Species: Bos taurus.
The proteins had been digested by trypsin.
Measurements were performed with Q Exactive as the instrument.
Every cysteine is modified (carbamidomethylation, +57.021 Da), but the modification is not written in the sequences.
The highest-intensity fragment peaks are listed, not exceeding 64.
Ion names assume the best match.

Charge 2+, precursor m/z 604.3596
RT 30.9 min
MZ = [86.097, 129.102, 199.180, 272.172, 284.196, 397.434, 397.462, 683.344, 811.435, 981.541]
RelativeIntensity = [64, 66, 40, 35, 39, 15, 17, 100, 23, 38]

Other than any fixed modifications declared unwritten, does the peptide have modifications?
No, none.

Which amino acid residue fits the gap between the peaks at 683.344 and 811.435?
The distance between the peaks is 128.091, which fits the residue mass of lysine (K), 128.095.

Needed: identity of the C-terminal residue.
Arginine, i.e. R.

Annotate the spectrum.
272.17: y2 +PR, 683.34: y6, 811.44: y7 +K, 981.54: y9 +GL, 284.20: b3 +IIG, 199.18: a2, 86.10: imm. L/I

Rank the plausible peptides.
IIGLKPQGEPR
Estimated confidence: 99%

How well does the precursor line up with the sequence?
Using the theoretical m/z of 604.3615, one obtains an error of -3.2 ppm.

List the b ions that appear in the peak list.
b3.

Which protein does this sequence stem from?
Sodium/potassium-transporting ATPase subunit beta-3 (ATP1B3, Q3T0C6), residues 178 to 188.